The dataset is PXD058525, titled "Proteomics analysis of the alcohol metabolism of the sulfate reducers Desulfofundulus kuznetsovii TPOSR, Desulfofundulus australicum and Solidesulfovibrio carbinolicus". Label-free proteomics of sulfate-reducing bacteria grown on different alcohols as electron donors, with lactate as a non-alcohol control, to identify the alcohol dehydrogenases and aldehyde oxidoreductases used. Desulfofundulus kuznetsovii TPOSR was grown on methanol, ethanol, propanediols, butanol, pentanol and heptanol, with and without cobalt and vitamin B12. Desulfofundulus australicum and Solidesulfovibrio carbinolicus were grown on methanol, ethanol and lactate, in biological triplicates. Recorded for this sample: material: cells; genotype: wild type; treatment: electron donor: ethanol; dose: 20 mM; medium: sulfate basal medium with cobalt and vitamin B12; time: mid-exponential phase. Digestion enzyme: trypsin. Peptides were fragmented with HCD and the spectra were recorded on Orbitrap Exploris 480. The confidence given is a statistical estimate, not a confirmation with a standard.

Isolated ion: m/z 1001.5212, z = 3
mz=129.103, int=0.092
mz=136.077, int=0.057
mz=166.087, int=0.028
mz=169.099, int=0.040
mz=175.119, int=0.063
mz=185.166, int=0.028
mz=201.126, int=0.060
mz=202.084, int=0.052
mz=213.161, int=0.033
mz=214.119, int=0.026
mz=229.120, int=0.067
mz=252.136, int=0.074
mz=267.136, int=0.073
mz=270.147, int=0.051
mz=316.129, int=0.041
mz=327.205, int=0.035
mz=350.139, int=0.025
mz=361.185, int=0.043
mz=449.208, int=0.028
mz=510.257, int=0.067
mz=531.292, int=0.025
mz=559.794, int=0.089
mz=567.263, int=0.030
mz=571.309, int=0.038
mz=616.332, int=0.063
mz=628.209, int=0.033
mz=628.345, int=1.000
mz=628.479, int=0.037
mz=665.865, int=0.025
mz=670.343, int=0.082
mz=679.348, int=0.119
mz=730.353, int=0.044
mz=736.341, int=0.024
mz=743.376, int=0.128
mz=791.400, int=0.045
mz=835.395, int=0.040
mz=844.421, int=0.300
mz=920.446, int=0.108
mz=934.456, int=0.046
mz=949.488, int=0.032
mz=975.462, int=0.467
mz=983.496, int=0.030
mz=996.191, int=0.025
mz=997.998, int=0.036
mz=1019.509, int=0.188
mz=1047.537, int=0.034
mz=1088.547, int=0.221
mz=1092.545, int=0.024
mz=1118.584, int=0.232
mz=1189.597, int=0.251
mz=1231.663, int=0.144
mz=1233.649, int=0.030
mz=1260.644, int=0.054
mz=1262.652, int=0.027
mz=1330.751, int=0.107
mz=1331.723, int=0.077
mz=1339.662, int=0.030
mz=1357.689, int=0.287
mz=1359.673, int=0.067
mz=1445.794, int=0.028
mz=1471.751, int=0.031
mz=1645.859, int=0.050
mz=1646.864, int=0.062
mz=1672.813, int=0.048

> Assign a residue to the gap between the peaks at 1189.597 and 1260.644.
The difference is 71.047, which corresponds to alanine (A), residue mass 71.037.

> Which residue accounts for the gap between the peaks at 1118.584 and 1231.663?
Observed difference: 113.079. Matching residue: leucine or isoleucine (L/I). Residue mass: 113.084.

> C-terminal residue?
Arginine [R].

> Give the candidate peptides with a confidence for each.
ALKEEGYEVVLVNSNPATIMTDPGLADR
Assignment confidence: 99%

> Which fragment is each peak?
628.345 y6
975.462 y9
844.421 y8
1357.689 y13
1189.597 y11
1118.584 b10
1088.547 y10
1019.509 b9
1231.663 b11
743.376 y7
679.348 y13^2
920.446 b8
1330.751 b12
559.794 b10^2
670.343 y13-H2O^2
252.136 internal-PAT-H2O
229.120 internal-EV
510.257 b9^2
175.119 y1
616.332 b11^2
1646.864 b15 iso1
201.126 internal-EV-CO
136.077 immonium Y
1260.644 y12
202.084 internal-NS
270.147 internal-PAT
1645.859 b15
1672.813 y16
934.456 y18-NH3^2
791.400 b7
361.185 y3
316.129 internal-NSN
169.099 internal-PA
571.309 b5
327.205 internal-LVN
213.161 internal-VL
949.488 b18-NH3^2
1471.751 y14
1339.662 y13-H2O
449.208 internal-GYEV
185.166 internal-VL-CO
214.119 internal-VN
531.292 y5
350.139 internal-EGY
665.865 b12^2

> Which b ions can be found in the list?
b5, b7, b8, b9, b10, b11, b12 and b15.